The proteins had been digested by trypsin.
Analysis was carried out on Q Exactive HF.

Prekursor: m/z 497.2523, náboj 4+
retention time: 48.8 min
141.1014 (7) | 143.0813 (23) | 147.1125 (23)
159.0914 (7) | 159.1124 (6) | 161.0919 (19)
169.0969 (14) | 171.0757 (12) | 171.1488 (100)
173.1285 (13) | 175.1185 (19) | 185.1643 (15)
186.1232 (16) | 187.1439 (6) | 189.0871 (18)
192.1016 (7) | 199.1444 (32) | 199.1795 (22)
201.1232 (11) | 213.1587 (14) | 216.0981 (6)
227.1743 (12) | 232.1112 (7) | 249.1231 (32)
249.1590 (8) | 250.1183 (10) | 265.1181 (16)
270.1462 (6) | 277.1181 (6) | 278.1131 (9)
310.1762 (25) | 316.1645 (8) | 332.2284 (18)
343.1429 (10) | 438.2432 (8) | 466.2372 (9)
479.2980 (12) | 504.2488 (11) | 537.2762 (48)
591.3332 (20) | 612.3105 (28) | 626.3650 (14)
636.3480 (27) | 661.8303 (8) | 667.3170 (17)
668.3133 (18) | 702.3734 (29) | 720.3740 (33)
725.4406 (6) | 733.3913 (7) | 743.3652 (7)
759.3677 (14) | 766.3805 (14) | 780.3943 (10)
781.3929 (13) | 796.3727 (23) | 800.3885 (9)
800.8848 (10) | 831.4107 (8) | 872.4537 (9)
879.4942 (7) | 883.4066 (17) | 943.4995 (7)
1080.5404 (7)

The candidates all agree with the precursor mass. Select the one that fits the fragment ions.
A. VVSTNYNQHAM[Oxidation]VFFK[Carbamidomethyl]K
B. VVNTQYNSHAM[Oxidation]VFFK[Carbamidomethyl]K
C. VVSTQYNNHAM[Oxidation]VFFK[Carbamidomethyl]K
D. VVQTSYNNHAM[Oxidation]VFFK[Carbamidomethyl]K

A, i.e. VVSTNYNQHAM[Oxidation]VFFK[Carbamidomethyl]K. Matched b and y ions: 11 for A, 8 for B, 9 for C and 8 for D.

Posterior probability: 85%
Peak assignments: 147.1125 is y1, 171.1488 is a2, 199.1444 is b2, 332.2284 is y2, 479.2980 is y3, 626.3650 is y4, 661.8303 is y10(2+), 725.4406 is y5, 743.3652 is y11(2+), 800.3885 is y12(2+), 800.8848 is y12(2+) 13C, 872.4537 is y6, 943.4995 is y7